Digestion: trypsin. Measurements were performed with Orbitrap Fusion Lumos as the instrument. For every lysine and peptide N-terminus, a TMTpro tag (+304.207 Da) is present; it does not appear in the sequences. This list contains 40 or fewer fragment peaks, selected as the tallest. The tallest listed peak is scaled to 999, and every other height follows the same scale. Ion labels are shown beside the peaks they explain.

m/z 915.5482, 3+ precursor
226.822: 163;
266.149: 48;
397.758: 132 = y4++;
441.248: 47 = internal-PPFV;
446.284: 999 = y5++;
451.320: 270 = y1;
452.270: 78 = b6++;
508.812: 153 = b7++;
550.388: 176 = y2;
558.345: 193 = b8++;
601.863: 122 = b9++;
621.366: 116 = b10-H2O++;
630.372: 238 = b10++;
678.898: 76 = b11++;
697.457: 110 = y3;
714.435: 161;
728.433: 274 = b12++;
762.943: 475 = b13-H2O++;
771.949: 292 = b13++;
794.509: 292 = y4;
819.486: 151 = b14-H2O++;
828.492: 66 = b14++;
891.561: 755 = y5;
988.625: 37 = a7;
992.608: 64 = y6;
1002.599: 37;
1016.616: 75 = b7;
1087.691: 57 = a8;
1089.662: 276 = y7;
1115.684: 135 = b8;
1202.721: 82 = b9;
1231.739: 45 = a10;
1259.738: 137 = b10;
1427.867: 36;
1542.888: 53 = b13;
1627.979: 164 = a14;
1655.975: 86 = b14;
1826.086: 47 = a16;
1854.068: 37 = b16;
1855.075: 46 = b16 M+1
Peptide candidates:
#1 RGANVTLVSGPVSLPTPPFVK (prob. 99%)
Precursor mass error: -0.7 ppm
Cleavages seen: 15 of 20
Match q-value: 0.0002
Precursor neutral mass: 2743.623 Da